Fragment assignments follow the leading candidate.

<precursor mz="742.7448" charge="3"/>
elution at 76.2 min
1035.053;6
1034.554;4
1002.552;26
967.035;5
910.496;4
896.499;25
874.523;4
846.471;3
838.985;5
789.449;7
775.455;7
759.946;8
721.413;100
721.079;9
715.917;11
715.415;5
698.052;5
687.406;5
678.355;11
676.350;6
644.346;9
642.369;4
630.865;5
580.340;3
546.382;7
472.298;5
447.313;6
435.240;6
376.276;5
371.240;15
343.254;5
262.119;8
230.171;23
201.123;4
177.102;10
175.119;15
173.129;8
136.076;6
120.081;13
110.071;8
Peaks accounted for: 721.413: precursor-CH4SO 3+; 896.499: b(13) 2+; 230.171: whole tag; 371.240: y(3)-CH4SO; 175.119: y(1); 120.081: imm. F; 715.917: b(10) 2+; 644.346: b(4); 789.449: b(11) 2+; 435.240: y(3); 687.406: b(9) 2+; 630.865: b(8) 2+; 472.298: b(2); 838.985: b(12) 2+; 343.254: b(1); 580.340: b(7) 2+
Match: (tmt)-LEGDK(tmt)ASTLGFVDLM(ox)R
Conf.: 99%
Modified residues: a TMT 6/10/11-plex tag on the N-terminus, a TMT 6/10/11-plex tag on K5 and oxidation on M15; Molecular formula: C92[13C]8H166N22[15N]2O30S; Error: -0.3 ppm; Intensity explained: 60%; Bonds covered: 11 of 15; Protein: Ribulose bisphosphate carboxylase large chain (cbbL, Q31NB3); Residues: 332-347; Observed mass: 2225.213 Da

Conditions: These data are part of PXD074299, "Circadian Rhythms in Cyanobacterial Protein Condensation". Organism(s): Synechococcus elongatus PCC 7942 = FACHB-805. The protease here was trypsin. The mass spectrometer used was Orbitrap Fusion Lumos, with HCD as the fragmentation method.